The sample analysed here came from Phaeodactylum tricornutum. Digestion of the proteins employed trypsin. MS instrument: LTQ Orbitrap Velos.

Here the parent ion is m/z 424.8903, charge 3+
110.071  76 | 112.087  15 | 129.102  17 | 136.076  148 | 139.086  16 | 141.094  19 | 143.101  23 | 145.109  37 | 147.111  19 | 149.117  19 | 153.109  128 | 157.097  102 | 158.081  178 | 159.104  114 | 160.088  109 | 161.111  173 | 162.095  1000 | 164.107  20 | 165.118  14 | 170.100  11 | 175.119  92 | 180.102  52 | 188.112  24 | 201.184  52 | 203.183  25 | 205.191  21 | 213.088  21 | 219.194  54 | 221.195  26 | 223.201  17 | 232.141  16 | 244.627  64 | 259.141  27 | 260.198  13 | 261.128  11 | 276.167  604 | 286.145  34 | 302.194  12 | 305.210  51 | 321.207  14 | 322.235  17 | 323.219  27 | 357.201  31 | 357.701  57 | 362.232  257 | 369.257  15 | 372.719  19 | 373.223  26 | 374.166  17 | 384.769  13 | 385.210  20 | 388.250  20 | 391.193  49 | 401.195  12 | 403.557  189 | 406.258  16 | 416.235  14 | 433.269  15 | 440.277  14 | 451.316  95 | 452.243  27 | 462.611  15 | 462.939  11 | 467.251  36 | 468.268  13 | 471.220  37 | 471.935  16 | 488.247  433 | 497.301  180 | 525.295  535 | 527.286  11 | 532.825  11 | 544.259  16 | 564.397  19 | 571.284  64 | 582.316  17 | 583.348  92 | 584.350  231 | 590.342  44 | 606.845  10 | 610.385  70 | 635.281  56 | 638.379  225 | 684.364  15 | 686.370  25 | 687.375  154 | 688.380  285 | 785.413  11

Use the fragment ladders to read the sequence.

The 3+ precursor ion, m/z 424.8903, has neutral mass 1271.649 Da.

y ladder, read from the C-terminal end, beginning with water plus a proton (19.018):
y1 175.119: +156.101 = R
y2 276.167: +101.048 = T
y3 391.193: +115.026 = D
y4 488.247: +97.054 = P
y5 635.281: +147.034 = M(+15.99)
From the final y ion to the whole peptide (MH+): 637.38 = residues left unassigned

Reading from the N-terminal end, the b series starts at a proton (1.007):
b1 362.232: +361.225 = G with the terminal +304.21
b2 525.295: +163.063 = Y
b3 638.379: +113.084 = L/I
b4 785.413: +147.034 = M(+15.99)

With a calculated mass of 1271.649 Da, [iTRAQ8plex]-GYLM[Oxidation]PDTR is the matched peptide. Caveat: nothing in these steps tells L from I.

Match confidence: secure, 99%
Identified fragments: 112.087 -> immonium R-17, 136.076 -> immonium Y, 175.119 -> y1, 244.627 -> y4^2+, 259.141 -> y2-17, 276.167 -> y2, 305.210 -> tag ion, 362.232 -> b1, 374.166 -> y3-17, 391.193 -> y3, 403.557 -> p-64^3+, 471.220 -> y4-17, 488.247 -> y4, 497.301 -> a2, 525.295 -> b2, 571.284 -> y5-64, 610.385 -> a3, 635.281 -> y5, 638.379 -> b3, 684.364 -> y6-64, 785.413 -> b4